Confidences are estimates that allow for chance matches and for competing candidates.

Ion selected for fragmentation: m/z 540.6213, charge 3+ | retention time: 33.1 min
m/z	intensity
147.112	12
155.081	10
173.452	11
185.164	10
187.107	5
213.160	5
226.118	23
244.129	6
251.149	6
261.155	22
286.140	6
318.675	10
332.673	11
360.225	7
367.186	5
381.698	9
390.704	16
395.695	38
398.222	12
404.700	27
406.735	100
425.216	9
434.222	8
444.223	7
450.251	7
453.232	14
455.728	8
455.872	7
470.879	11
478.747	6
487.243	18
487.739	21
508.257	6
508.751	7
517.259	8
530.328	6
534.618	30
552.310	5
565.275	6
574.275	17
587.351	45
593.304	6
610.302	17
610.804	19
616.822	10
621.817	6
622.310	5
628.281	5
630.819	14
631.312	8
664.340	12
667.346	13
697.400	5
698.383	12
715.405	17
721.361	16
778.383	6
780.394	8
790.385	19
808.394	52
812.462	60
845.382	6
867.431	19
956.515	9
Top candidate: HTK[Carboxymethyl]PAAGSPQGGIVNK
Reliability: 0.70
Lower-ranked matches: n/a
Peak annotations:
mz,ion
147.112,y1
261.155,y2
360.225,y3
530.328,y5
587.351,y6
715.405,y7
812.462,y8
406.735,y8++
450.251,y9++
956.515,y10
425.216,b3
593.304,b5
664.340,b6
332.673,b6++
721.361,b7
808.394,b8
404.700,b8++
517.259,b10++
574.275,b12++
630.819,b13++
244.129,y2-NH3
698.383,y7-NH3
398.222,y8-NH3++
790.385,b8-H2O
395.695,b8-H2O++
444.223,b9-H2O++
565.275,b12-H2O++
621.817,b13-H2O++
622.310,b13-NH3++
780.394,a8
534.618,precursor-H2O+++
185.164,int(IV-CO)
213.160,int(IV)
226.118,int(PQ)
552.310,int(PQGGIV)

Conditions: Sample conditions: material: cell lysate; treatment: vehicle (DMSO); time: 4 h. Peptides were produced with trypsin as the protease. The instrument used was Orbitrap Fusion.